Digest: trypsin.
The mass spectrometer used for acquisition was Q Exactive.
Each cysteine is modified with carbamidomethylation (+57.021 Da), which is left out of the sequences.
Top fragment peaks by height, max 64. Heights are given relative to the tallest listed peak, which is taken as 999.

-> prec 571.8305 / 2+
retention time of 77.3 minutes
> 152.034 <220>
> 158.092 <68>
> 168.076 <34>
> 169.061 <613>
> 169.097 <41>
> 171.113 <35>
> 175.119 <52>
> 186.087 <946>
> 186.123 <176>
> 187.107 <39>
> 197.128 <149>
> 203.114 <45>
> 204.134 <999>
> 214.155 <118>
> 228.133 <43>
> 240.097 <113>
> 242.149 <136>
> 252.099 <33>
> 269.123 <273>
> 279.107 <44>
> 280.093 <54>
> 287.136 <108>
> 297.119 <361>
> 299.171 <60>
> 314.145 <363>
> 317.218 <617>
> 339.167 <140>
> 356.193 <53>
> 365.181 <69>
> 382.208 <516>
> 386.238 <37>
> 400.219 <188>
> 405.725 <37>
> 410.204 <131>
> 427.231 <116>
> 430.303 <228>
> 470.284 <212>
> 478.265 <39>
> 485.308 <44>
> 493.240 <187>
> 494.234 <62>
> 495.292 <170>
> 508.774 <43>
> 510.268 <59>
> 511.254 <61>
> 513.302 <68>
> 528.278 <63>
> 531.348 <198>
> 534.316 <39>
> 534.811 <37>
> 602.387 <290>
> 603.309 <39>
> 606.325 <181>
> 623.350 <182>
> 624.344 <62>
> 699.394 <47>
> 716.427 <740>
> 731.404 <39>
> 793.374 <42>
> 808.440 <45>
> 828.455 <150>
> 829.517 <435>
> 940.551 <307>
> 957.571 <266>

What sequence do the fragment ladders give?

Neutral precursor mass: 1141.646 Da, from m/z 571.8305 at charge 2+.

y series, read from the C-terminus, beginning at water plus a proton (19.018):
y2 204.134: +185.116 = a gap that could be G + K
y3 317.218: +113.084 = L/I
y4 430.303: +113.085 = L/I
y5 531.348: +101.045 = T
y6 602.387: +71.039 = A
y7 716.427: +114.040 = N
y8 829.517: +113.090 = L/I
y9 957.571: +128.054 = Q
Gap between the last y ion and the whole peptide (MH+): 185.08 = a gap that could be A + N, or G + Q

The b ladder begins at 1.007 (a proton) and is read from the N-terminus:
b2 186.087: +185.080 = a gap that could be A + N, or G + Q
b3 314.145: +128.058 = Q
b4 427.231: +113.086 = L/I

Sequence with mass gaps: [gap 185.080]QLNATLL[gap 185.116]. I and L are not distinguished.

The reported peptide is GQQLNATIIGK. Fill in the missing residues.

GQ weighs 185.080, for the gap of 185.080.
GK weighs 185.116, for the gap of 185.116.
Total: 1141.646 Da calculated, 1141.646 Da from the precursor.

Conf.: firm
Peak assignments:
- a2, 158.09
- b2-H2O, 168.08
- b2-NH3, 169.06
- IG internal, 171.11
- b2, 186.09
- y2-H2O, 186.12
- y2-NH3, 187.11
- y2, 204.13
- QL-CO internal, 214.16
- LN internal, 228.13
- QL internal, 242.15
- NAT-H2O internal, 269.12
- NAT internal, 287.14
- b3-NH3, 297.12
- LNA internal, 299.17
- b3, 314.15
- y3, 317.22
- QLN internal, 356.19
- LNAT internal, 400.22
- b4-NH3, 410.20
- b4, 427.23
- y4, 430.30
- y9-H2O²⁺, 470.28
- y5, 531.35
- y10-H2O²⁺, 534.32
- y10-NH3²⁺, 534.81
- y6, 602.39
- y7, 716.43
- y8, 829.52
- y9-NH3, 940.55
- y9, 957.57